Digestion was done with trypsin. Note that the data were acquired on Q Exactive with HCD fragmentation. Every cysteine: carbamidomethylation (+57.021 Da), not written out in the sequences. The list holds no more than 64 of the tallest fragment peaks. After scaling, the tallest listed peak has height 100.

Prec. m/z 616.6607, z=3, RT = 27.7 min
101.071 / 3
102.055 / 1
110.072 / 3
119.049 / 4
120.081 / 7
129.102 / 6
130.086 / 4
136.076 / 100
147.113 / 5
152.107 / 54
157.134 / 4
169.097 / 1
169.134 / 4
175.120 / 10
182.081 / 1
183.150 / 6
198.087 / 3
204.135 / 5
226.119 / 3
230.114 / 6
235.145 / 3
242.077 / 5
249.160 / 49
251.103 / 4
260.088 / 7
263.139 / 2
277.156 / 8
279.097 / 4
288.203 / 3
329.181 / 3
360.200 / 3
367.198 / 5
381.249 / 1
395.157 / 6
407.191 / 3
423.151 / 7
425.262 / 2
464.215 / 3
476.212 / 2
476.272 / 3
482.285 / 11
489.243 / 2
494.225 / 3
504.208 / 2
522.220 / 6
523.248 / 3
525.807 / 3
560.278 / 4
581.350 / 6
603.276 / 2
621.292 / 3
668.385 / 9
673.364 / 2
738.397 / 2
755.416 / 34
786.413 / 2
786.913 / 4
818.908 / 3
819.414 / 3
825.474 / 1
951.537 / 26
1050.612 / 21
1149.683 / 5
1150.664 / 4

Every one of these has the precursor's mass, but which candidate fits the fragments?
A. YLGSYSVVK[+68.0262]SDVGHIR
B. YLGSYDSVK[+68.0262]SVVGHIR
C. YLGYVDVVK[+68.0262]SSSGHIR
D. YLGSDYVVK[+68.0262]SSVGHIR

Answer: D
Series b and y, matched ions: 7 for A, 8 for B, 6 for C and 14 for D.

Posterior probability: 0.99
Marked peaks:
m/z 110.072: immonium H
m/z 136.076: immonium Y
m/z 175.120: y1+
m/z 235.145: int(YV-CO)
m/z 242.077: int(GSD-H2O)
m/z 249.160: a2+
m/z 251.103: int(DY-CO)
m/z 260.088: int(GSD)
m/z 263.139: int(YV)
m/z 277.156: b2+
m/z 279.097: int(DY)
m/z 288.203: y2+
m/z 423.151: int(GSDY)
m/z 425.262: y3+
m/z 476.272: y8++
m/z 482.285: y4+
m/z 525.807: y9++
m/z 581.350: y5+
m/z 668.385: y6+
m/z 738.397: y7-NH3+
m/z 755.416: y7+
m/z 786.413: y14++
m/z 951.537: y8+
m/z 1050.612: y9+
m/z 1149.683: y10+